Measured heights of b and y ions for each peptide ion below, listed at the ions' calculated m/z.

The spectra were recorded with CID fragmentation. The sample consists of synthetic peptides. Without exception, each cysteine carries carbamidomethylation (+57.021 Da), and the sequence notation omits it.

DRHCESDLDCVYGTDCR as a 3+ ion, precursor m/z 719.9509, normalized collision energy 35
205.101, 1 (b3++); 225.592, 2 (y3++);
272.135, 4 (b2+); 276.116, 5 (y4++);
285.116, 2 (b4++); 304.626, 2 (y5++);
335.150, 22 (y2+); 349.637, 1 (b5++);
386.158, 9 (y6++); 393.153, 2 (b6++);
409.194, 4 (b3+); 450.177, 27 (y3+);
450.667, 27 (b7++); 507.209, 6 (b8++);
515.708, 10 (y8++); 551.224, 12 (y4+);
564.722, 37 (b9++); 569.225, 7 (b4+);
573.221, 22 (y9++); 608.246, 67 (y5+);
644.738, 51 (b10++); 694.272, 67 (b11++);
698.267, 25 (b5+); 730.793, 6 (y12++);
771.309, 100 (y6+); 775.804, 60 (b12++);
785.299, 6 (b6+); 795.314, 5 (y13++);
804.314, 16 (b13++); 854.838, 16 (b14++);
870.377, 22 (y7+); 900.326, 6 (b7+);
912.352, 37 (b15++); 943.859, 6 (y15++);
992.367, 9 (b16++); 1013.411, 8 (b8+);
1021.909, 3 (y16++); 1030.408, 15 (y8+);
1128.438, 10 (b9+); 1145.435, 8 (y9+);
1258.519, 2 (y10+); 1288.468, 1 (b10+);
1387.536, 4 (b11+); 1460.578, 1 (y12+)

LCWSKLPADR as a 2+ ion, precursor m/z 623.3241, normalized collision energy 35
175.119, 2 (y1+); 274.122, 27 (b2+);
286.164, 1 (y5++); 290.146, 2 (y2+);
338.168, 1 (b5++); 350.211, 2 (y6++);
361.183, 3 (y3+); 393.727, 1 (y7++);
443.236, 1 (b7++); 458.236, 100 (y4+);
460.201, 13 (b3+); 478.755, 3 (b8++);
486.767, 34 (y8++); 536.268, 2 (b9++);
547.233, 10 (b4+); 566.782, 51 (y9++);
571.320, 61 (y5+); 675.328, 11 (b5+);
699.415, 25 (y6+); 786.447, 47 (y7+);
788.412, 48 (b6+); 885.465, 1 (b7+);
956.502, 3 (b8+); 972.526, 56 (y8+);
1071.529, 19 (b9+); 1132.557, 1 (y9+)

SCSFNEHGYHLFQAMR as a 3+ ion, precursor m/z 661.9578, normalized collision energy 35
248.070, 27 (b2+); 253.131, 1 (y4++);
306.159, 4 (y2+); 326.665, 2 (y5++);
335.102, 11 (b3+); 377.197, 13 (y3+);
383.207, 2 (y6++); 451.737, 20 (y7++);
460.172, 5 (b8++); 482.170, 2 (b4+);
505.255, 50 (y4+); 533.269, 7 (y8++);
541.703, 4 (b9++); 561.779, 38 (y9++);
610.233, 76 (b10++); 630.309, 82 (y10++);
666.775, 5 (b11++); 694.830, 22 (y11++);
725.256, 7 (b6+); 751.852, 100 (y12++);
765.408, 51 (y6+); 804.338, 8 (b13++);
839.857, 16 (b14++); 862.315, 19 (b7+);
902.466, 15 (y7+); 905.377, 10 (b15++);
919.336, 8 (b8+); 948.917, 5 (y15++);
1065.530, 9 (y8+); 1082.400, 7 (b9+);
1122.551, 9 (y9+); 1219.458, 2 (b10+);
1259.610, 2 (y10+); 1332.543, 1 (b11+)

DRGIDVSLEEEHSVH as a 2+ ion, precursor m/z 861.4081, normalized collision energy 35
255.145, 2 (y2+); 272.135, 1 (b2+);
329.157, 1 (b3+); 342.177, 5 (y3+);
372.188, 2 (b7++); 442.241, 5 (b4+);
479.236, 10 (y4+); 490.228, 2 (y8++);
493.251, 3 (b9++); 557.268, 40 (b5+);
583.278, 4 (y10++); 608.279, 6 (y5+);
622.294, 2 (b11++); 656.336, 11 (b6+);
690.823, 15 (b12++); 697.333, 13 (y12++);
734.339, 35 (b13++); 737.321, 16 (y6+);
783.873, 71 (b14++); 803.895, 100 (y14++);
856.452, 1 (b8+); 866.364, 4 (y7+);
979.448, 6 (y8+); 985.495, 19 (b9+);
1066.480, 14 (y9+); 1114.537, 16 (b10+);
1165.548, 25 (y10+); 1243.580, 19 (b11+);
1280.575, 3 (y11+); 1380.639, 10 (b12+);
1393.659, 2 (y12+); 1450.681, 2 (y13+);
1467.671, 8 (b13+); 1566.740, 21 (b14+);
1606.782, 1 (y14+)

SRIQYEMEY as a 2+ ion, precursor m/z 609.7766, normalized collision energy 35
182.081, 16 (y1+); 243.145, 1 (b4++);
244.140, 4 (b2+); 311.124, 12 (y2+);
324.677, 1 (b5++); 357.224, 3 (b3+);
389.198, 1 (b6++); 442.164, 23 (y3+);
454.718, 12 (b7++); 485.283, 35 (b4+);
519.240, 93 (b8++); 566.261, 1 (y8++);
571.207, 16 (y4+); 648.346, 31 (b5+);
734.270, 24 (y5+); 777.389, 48 (b6+);
862.329, 3 (y6+); 908.429, 59 (b7+);
975.413, 6 (y7+); 1037.472, 100 (b8+)

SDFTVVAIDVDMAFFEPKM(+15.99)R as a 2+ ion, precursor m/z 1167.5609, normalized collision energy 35
350.135, 4 (b3+); 450.249, 4 (y3+);
451.182, 6 (b4+); 547.302, 74 (y4+);
550.251, 13 (b5+); 644.297, 4 (y10++);
649.319, 29 (b6+); 676.345, 27 (y5+);
720.356, 40 (b7+); 751.344, 10 (y12++);
823.413, 41 (y6+); 833.440, 36 (b8+);
843.405, 37 (y14++); 892.939, 27 (y15++);
942.473, 8 (y16++); 948.467, 25 (b9+);
970.482, 56 (y7+); 992.997, 20 (y17++);
1041.519, 44 (y8+); 1047.536, 28 (b10+);
1080.505, 14 (b19++); 1124.045, 30 (y19++);
1162.563, 2 (b11+); 1172.559, 13 (y9+);
1287.586, 60 (y10+); 1293.603, 13 (b12+);
1364.640, 18 (b13+); 1386.654, 85 (y11+);
1501.681, 100 (y12+); 1511.709, 12 (b14+);
1614.766, 53 (y13+); 1658.777, 9 (b15+);
1685.803, 86 (y14+); 1784.871, 27 (y15+);
1787.820, 13 (b16+); 1883.939, 4 (y16+);
1884.872, 3 (b17+); 1984.987, 2 (y17+)

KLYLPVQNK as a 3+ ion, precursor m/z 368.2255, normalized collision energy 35
131.081, 1 (y2++); 147.113, 2 (y1+);
195.111, 2 (y3++); 203.128, 1 (b3++);
242.186, 1 (b2+); 259.670, 3 (b4++);
261.156, 3 (y2+); 293.171, 100 (y5++);
308.197, 35 (b5++); 349.713, 27 (y6++);
357.731, 29 (b6++); 389.214, 47 (y3+);
405.250, 25 (b3+); 421.760, 5 (b7++);
431.245, 1 (y7++); 478.782, 3 (b8++);
488.283, 24 (y4+); 518.334, 63 (b4+);
585.336, 28 (y5+); 615.386, 10 (b5+);
698.420, 1 (y6+); 714.455, 1 (b6+);
842.513, 1 (b7+)

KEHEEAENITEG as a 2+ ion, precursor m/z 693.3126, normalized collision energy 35
205.082, 1 (y2+); 258.145, 1 (b2+);
306.130, 4 (y3+); 395.204, 2 (b3+);
419.214, 1 (y4+); 427.188, 1 (b7++);
484.209, 3 (b8++); 524.246, 3 (b4+);
533.257, 2 (y5+); 540.751, 9 (b9++);
591.275, 22 (b10++); 629.265, 5 (y11++);
653.289, 5 (b5+); 655.797, 100 (b11++);
662.299, 10 (y6+); 724.326, 3 (b6+);
733.336, 2 (y7+); 853.369, 5 (b7+);
862.379, 2 (y8+); 967.412, 4 (b8+);
991.421, 2 (y9+); 1080.496, 18 (b9+);
1128.480, 1 (y10+); 1181.543, 7 (b10+);
1257.523, 1 (y11+)

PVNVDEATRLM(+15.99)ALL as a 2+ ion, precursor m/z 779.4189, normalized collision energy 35
245.186, 1 (y2+); 311.171, 5 (b3+);
316.223, 3 (y3+); 410.240, 6 (b4+);
417.249, 2 (y7++); 463.258, 4 (y4+);
491.751, 2 (b9++); 517.289, 1 (y9++);
525.267, 9 (b5+); 548.293, 3 (b10++);
574.803, 1 (y10++); 576.343, 7 (y5+);
621.811, 36 (b11++); 624.337, 1 (y11++);
654.309, 5 (b6+); 657.330, 98 (b12++);
713.872, 100 (b13++); 725.346, 7 (b7+);
732.444, 8 (y6+); 826.394, 4 (b8+);
833.491, 9 (y7+); 904.528, 8 (y8+);
982.495, 19 (b9+); 1033.571, 9 (y9+);
1095.579, 18 (b10+); 1148.598, 16 (y10+);
1242.615, 11 (b11+); 1247.666, 3 (y11+);
1313.652, 4 (b12+); 1361.709, 8 (y12+);
1426.736, 1 (b13+); 1460.778, 1 (y13+)

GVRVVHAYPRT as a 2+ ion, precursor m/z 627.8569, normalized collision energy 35
256.171, 5 (b5++); 276.167, 2 (y2+);
304.164, 1 (y5++); 313.198, 10 (b3+);
324.701, 2 (b6++); 360.219, 5 (b7++);
373.219, 12 (y3+); 412.267, 8 (b4+);
422.227, 2 (y7++); 441.751, 5 (b8++);
490.277, 5 (b9++); 511.335, 9 (b5+);
536.283, 14 (y4+); 549.812, 6 (y9++);
568.328, 100 (b10++); 599.346, 10 (y10++);
607.320, 20 (y5+); 648.394, 7 (b6+);
719.431, 11 (b7+); 744.379, 20 (y6+);
843.447, 12 (y7+); 882.494, 48 (b8+);
942.516, 22 (y8+); 979.547, 2 (b9+);
1098.617, 1 (y9+)